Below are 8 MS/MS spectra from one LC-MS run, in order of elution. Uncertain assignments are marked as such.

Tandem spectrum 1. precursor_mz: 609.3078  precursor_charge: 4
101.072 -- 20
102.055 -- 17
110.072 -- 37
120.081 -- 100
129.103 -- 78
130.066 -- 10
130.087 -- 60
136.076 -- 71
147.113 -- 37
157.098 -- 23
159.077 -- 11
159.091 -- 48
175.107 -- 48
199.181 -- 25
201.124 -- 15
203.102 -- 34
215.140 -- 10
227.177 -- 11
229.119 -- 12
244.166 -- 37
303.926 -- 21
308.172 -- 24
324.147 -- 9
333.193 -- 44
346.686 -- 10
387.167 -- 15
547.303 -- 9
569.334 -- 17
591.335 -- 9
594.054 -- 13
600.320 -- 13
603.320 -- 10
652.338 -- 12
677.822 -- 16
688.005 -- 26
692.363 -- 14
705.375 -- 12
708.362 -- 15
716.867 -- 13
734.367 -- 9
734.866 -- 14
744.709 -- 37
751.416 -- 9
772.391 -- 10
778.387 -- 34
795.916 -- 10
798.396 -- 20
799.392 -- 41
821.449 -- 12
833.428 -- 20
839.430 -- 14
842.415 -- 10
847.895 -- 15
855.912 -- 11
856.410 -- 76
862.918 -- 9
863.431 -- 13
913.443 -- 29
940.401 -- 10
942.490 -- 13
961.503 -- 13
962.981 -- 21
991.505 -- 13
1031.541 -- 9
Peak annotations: 147.11 (y1 +K), 333.19 (y2 +W), 705.38 (y5 +SWV), 833.43 (y6 +Q), 652.34 (y10^2), 716.87 (y11^2 +E), 798.40 (y12^2 +Y), 862.92 (y13^2 +E), 913.44 (y14^2 +T), 962.98 (y15^2 +V), 688.01 (y16^3 +H), 744.71 (y18^3 +GL), 778.39 (y19^3 +T), 203.10 (b2 +TT), 839.43 (b8), 129.10 (y1-H2O), 130.09 (y1-NH3), 708.36 (y11-NH3^2), 591.34 (b6-H2O), 692.36 (b7-H2O), 346.69 (b7-H2O^2), 856.41 (b15-H2O^2), 175.11 (a2), 159.08 (internal TG), 201.12 (internal VT), 308.17 (internal GLH), 101.07 (immonium Q), 102.06 (immonium E), 110.07 (immonium H), 136.08 (immonium Y), 159.09 (immonium W)
Best hit: TTGLHVTEYEDNLKQSWVWK (firm, 99%)
Modifications: none | Chemical formula: C111H164N28O34 | Monoisotopic mass: 2433.1965 Da | Error: +2.3 ppm | Intensity explained: 62% | Bonds covered: 13 of 19 | From protein: Electron transfer flavoprotein-ubiquinone oxidoreductase, mitochondrial (Etfdh, Q921G7) | Residues: 426-445 | Organism: Mus musculus | Order not shown by the fragments: G3-L4, D11-K14, S16-V18

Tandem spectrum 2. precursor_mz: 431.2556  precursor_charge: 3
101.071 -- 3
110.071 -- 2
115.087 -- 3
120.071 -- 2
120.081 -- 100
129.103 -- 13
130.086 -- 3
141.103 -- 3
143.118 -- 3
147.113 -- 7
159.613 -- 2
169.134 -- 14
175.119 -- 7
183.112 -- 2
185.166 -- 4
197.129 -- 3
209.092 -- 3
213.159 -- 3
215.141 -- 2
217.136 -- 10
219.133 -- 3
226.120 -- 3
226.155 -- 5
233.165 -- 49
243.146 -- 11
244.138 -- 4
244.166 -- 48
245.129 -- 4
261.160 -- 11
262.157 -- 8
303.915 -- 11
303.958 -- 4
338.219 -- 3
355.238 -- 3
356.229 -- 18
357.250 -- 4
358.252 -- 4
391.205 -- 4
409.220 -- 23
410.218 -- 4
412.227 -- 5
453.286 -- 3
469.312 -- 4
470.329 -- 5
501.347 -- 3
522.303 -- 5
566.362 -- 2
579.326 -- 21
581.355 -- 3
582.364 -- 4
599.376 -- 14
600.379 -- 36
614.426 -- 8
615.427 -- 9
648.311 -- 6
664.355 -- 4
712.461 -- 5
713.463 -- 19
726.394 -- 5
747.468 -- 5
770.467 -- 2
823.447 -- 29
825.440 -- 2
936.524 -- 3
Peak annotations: 175.12 (y1 +R), 409.22 (y3 +FS), 522.30 (y4 +I), 579.33 (y5 +G), 726.39 (y6 +F), 823.45 (y7 +P), 412.23 (y7^2), 936.52 (y8 +I), 356.23 (b3 +INK), 469.31 (b4 +I), 566.36 (b5 +P), 244.14 (y2-H2O), 391.21 (y3-H2O), 338.22 (b3-H2O), 226.16 (b4-H2O^2), 120.08 (immonium F)
Best hit: INKIPFGIFSR (firm, 99%)
Modifications: none | Chemical formula: C62H98N16O14 | Monoisotopic mass: 1290.7448 Da | Error: +0.1 ppm | Intensity explained: 39% | Bonds covered: 7 of 10 | From protein: Leucine-rich repeat protein SHOC-2 (Shoc2, O88520) | Residues: 367-377 | Organism: Mus musculus | Order not shown by the fragments: I1-K3, F9-S10

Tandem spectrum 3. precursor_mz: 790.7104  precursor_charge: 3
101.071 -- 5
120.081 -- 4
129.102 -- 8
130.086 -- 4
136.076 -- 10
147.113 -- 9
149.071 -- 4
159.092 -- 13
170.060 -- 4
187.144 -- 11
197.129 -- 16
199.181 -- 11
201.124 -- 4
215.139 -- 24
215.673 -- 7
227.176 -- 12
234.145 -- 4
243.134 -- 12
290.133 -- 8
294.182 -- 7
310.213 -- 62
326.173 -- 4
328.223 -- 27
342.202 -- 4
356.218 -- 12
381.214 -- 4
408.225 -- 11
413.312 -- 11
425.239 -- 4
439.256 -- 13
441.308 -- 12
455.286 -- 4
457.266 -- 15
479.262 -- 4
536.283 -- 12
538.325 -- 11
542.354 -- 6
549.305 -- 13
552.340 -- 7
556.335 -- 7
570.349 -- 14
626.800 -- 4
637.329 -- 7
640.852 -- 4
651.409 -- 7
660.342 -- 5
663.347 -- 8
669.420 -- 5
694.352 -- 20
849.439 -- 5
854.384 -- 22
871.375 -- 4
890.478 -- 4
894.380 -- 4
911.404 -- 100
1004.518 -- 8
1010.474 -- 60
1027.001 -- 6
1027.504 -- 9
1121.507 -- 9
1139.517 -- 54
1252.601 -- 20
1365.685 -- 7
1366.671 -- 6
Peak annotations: 147.11 (y1 +K), 234.15 (y2 +S), 381.21 (y3 +F), 549.31 (y5 +PA), 663.35 (y6 +N), 890.48 (y8 +NL), 1004.52 (y9 +N), 1027.00 (y18^2), 854.38 (b14^2), 129.10 (y1-H2O), 130.09 (y1-NH3), 694.35 (y13-NH3^2), 290.13 (a2), 120.08 (immonium F), 159.09 (immonium W), 1027.50 (y18^2+i)
Best hit: WMEFDRTETAVNNLNPAFSK (good, 90%)
Modifications: none | Chemical formula: C105H156N28O33S | Monoisotopic mass: 2369.1110 Da | Error: -0.7 ppm | Intensity explained: 18% | Bonds covered: 8 of 19 | From protein: Copine-2 (Cpne2, P59108) | Residues: 58-77 | Organism: Mus musculus | Order not shown by the fragments: W1-M2, E3-V11, N13-L14, P16-A17
Probably co-isolated: LTLLEVGC[Carbamidomethyl]GTGANFK (2+, m/z 790.41): 215.14 (b2), 294.18 (y2), 328.22 (b3), 408.23 (y3), 441.31 (b4), 479.26 (y4), 536.28 (y5), 570.35 (b5), 637.33 (y6), 669.42 (b6), 911.40 (y9), 1010.47 (y10), 1139.52 (y11), 1252.60 (y12), 1365.69 (y13)

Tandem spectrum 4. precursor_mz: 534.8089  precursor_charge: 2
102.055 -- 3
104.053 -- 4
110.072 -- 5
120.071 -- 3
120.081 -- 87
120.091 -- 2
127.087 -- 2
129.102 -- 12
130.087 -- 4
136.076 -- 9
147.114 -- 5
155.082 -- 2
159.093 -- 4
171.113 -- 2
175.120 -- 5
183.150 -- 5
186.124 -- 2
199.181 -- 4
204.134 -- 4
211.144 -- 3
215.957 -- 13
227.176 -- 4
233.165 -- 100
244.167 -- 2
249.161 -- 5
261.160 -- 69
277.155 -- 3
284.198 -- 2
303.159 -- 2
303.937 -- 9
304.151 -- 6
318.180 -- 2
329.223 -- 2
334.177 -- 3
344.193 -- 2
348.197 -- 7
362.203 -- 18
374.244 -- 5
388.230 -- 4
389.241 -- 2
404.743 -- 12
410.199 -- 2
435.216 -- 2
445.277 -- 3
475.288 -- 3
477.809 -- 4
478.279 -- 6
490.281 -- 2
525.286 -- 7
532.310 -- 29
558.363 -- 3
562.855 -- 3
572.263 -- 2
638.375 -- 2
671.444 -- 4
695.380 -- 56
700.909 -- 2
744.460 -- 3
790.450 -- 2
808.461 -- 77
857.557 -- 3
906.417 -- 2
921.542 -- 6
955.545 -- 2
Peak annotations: 147.11 (y1 +K), 204.13 (y2 +G), 362.20 (y4 +TG), 475.29 (y5 +L), 532.31 (y6 +G), 921.54 (y9 +LLY), 261.16 (b2 +FL), 374.24 (b3 +L), 808.46 (b7), 129.10 (y1-H2O), 130.09 (y1-NH3), 186.12 (y2-H2O), 344.19 (y4-H2O), 790.45 (b7-H2O), 233.17 (a2), 171.11 (internal GL), 199.18 (internal LL-CO), 227.18 (internal LL), 249.16 (internal LY-CO), 277.16 (internal LY), 334.18 (internal LYG), 120.08 (immonium F), 136.08 (immonium Y)
Best hit: FLLYGLTGGK (firm, 99%)
Modifications: none | Chemical formula: C52H81N11O13 | Monoisotopic mass: 1067.6015 Da | Error: +1.6 ppm | Intensity explained: 68% | Bonds covered: 9 of 9 | Order not shown by the fragments: none

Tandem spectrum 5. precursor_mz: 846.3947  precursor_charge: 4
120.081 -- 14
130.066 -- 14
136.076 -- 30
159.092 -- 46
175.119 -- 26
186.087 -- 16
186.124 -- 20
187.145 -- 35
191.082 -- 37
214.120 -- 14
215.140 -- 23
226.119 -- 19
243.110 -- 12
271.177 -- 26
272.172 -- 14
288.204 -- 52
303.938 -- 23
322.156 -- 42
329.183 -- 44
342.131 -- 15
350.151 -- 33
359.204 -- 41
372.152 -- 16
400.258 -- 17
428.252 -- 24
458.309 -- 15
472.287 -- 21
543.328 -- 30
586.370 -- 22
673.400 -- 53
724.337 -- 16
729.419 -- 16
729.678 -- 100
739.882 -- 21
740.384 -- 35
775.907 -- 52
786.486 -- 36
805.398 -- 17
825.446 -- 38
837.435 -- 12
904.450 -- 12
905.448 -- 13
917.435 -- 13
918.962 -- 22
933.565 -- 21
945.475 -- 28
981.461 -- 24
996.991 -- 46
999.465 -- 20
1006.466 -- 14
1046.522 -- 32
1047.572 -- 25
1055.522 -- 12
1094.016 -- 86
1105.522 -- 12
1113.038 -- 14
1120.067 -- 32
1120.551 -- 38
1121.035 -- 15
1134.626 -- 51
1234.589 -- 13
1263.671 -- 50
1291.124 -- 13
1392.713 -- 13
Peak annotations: 175.12 (y1 +R), 272.17 (y2 +P), 359.20 (y3 +S), 472.29 (y4 +I), 543.33 (y5 +A), 945.48 (y8 +DTW), 243.11 (b2 +NQ), 372.15 (b3 +E), 904.45 (b8), 805.40 (b14^2), 999.47 (b17^2 +WSD), 120.08 (immonium F), 159.09 (immonium W), 905.45 (b8+i)
Best hit: NQEIPHKGAFC[Carbamidomethyl]DLVWSDPEDVDTWAISPR (good, 90%)
Modifications: carbamidomethylation on C11 | Chemical formula: C150H220N40O48S | Monoisotopic mass: 3381.5724 Da | Error: -6.7 ppm | Intensity explained: 18% | Bonds covered: 11 of 28 | From protein: Serine/threonine-protein phosphatase 6 catalytic subunit (Ppp6c, Q9CQR6) | Residues: 182-210 | Organism: Mus musculus | Order not shown by the fragments: N1-Q2, I4-G8, A9-V14, W15-D17, P18-V21, D22-W24
Probably co-isolated: TLNVESNFISGAGILR (2+, m/z 845.96): 215.14 (b2), 288.20 (y2), 329.18 (b3), 428.25 (b4), 458.31 (y4), 586.37 (y6), 673.40 (y7), 786.49 (y8), 1134.63 (y11), 1263.67 (y12)

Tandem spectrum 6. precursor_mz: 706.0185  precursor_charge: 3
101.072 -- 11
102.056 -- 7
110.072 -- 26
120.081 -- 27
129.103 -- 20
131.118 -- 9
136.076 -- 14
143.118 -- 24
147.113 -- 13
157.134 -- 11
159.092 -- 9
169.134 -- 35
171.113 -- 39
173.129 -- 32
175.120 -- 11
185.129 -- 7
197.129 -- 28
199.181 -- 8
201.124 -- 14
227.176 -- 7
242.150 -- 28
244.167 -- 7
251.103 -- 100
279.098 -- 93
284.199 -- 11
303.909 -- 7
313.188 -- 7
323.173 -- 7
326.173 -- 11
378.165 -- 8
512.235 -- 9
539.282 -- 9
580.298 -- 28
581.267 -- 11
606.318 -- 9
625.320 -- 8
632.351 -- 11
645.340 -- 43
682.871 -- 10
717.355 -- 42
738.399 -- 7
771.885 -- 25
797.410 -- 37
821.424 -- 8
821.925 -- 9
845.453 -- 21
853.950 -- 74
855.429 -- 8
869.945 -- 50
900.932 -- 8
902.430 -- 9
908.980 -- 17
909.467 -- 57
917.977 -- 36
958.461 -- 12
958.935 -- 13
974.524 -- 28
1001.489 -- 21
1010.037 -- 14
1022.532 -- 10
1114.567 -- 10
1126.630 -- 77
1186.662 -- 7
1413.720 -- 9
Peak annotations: 147.11 (y1 +K), 717.36 (y6), 1001.49 (y8 +FH), 1114.57 (y9 +L), 1413.72 (y12 +GEL), 771.89 (y13^2 +E), 821.42 (y14^2 +V), 869.95 (y15^2 +P), 580.30 (y15^3), 279.10 (b2 +DY), 378.17 (b3 +V), 129.10 (y1-H2O), 251.10 (a2), 326.17 (internal PVE), 512.24 (internal PVEGE), 625.32 (internal PVEGEL), 102.06 (immonium E), 110.07 (immonium H), 120.08 (immonium F), 136.08 (immonium Y), 159.09 (immonium W), 821.93 (y14^2+i)
Best hit: DYVPVEGELLFHPGETWK (firm, 99%)
Modifications: none | Chemical formula: C100H142N22O29 | Monoisotopic mass: 2115.0313 Da | Error: +1.1 ppm | Intensity explained: 40% | Bonds covered: 9 of 17 | From protein: Integrin beta-4 (Itgb4, A2A863) | Residues: 1040-1057 | Organism: Mus musculus | Order not shown by the fragments: D1-Y2, G7-L9, F11-H12, P13-W17

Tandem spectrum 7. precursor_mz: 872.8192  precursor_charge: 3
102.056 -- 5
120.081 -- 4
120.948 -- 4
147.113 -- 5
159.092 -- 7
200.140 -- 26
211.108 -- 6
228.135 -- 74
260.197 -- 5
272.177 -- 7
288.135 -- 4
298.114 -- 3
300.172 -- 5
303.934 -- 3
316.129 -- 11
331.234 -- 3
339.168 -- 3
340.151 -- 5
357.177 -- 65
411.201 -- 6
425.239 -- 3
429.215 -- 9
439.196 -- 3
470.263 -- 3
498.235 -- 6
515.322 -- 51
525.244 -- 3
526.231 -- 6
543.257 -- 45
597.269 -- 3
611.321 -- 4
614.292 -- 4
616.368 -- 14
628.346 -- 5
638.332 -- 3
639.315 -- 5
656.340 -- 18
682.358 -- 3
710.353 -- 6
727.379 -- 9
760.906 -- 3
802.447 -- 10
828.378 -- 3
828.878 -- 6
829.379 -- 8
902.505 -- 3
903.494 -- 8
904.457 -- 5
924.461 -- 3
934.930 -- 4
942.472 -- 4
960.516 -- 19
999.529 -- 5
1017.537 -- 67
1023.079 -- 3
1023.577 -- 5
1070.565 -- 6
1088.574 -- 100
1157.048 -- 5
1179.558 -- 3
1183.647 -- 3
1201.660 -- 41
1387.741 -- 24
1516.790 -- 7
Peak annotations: 760.91 (y13^2), 902.51 (y16^2 +GLI), 1023.08 (y18^2 +LQ), 1070.57 (b19-NH3^2), 102.06 (immonium E), 1023.58 (y18^2+i)
Best hit: TQTQILQGLIPDTRYEVTVVSVR (tentative, 60%)
Probably co-isolated: NLEWIAGGTWTPSALK (2+, m/z 872.46): 147.11 (y1), 228.14 (b2), 260.20 (y2), 331.23 (y3), 357.18 (b3), 515.32 (y5), 543.26 (b4), 616.37 (y6), 656.34 (b5), 727.38 (b6), 802.45 (y7), 903.49 (y8), 942.47 (b9), 960.52 (y9), 1017.54 (y10), 1088.57 (y11), 1201.66 (y12), 1387.74 (y13)

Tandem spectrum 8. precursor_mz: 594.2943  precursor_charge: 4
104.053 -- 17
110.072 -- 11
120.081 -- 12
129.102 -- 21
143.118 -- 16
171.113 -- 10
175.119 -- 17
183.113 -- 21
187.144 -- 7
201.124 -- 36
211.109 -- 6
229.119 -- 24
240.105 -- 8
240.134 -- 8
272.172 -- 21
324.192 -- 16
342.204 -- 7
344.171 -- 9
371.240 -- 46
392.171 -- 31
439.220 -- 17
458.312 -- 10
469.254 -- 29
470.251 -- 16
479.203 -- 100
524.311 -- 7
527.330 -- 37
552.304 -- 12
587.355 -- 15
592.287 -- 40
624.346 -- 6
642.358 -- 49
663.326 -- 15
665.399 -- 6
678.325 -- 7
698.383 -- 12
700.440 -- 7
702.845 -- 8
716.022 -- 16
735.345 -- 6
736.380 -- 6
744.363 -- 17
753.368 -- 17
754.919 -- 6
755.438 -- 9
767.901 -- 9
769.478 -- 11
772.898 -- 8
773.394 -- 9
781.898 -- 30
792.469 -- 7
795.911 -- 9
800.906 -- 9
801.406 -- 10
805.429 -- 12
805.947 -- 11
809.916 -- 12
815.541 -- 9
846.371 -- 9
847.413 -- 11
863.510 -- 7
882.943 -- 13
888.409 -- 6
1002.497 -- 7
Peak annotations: 175.12 (y1 +R), 392.17 (y3 +GC[Carbamidomethyl]), 479.20 (y4 +S), 240.11 (y4^2), 592.29 (y5 +L), 663.33 (y6 +A), 678.33 (y17^3), 716.02 (y18^3 +L), 229.12 (b2 +EV), 342.20 (b3 +L), 211.11 (b2-H2O), 324.19 (b3-H2O), 439.22 (b4-H2O), 552.30 (b5-H2O), 781.90 (b13-H2O^2), 847.41 (b14-H2O^2), 882.94 (b15-H2O^2), 201.12 (a2), 104.05 (immonium M), 110.07 (immonium H)
Best hit: EVLDILKEELHTC[Carbamidomethyl]MALSGC[Carbamidomethyl]R (good, 90%)
Modifications: carbamidomethylation on C13 and carbamidomethylation on C19 | Chemical formula: C99H168N28O33S3 | Monoisotopic mass: 2373.1491 Da | Error: -0.4 ppm | Intensity explained: 43% | Bonds covered: 7 of 19 | From protein: 2-Hydroxyacid oxidase 2 (Hao2, Q9NYQ2) | Residues: 319-338 | Organism: Mus musculus | Order not shown by the fragments: E1-V2, D4-M14, G18-C19
Probably co-isolated: EKEYLQTLHFDTLLDGVVPR (4+, m/z 594.07): 272.17 (y2), 371.24 (y3), 527.33 (y5), 642.36 (y6), 755.44 (y7)

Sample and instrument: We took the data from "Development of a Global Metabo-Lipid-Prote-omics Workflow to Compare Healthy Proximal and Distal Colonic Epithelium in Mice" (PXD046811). Sample: Mus musculus. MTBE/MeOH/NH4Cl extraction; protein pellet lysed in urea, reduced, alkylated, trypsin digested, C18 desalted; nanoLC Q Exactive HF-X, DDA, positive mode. Recorded for this sample: genotype: wild type; health: healthy. Peptides were generated by digestion with trypsin. The measurements used Q Exactive HF-X as the mass spectrometer and HCD for fragmentation.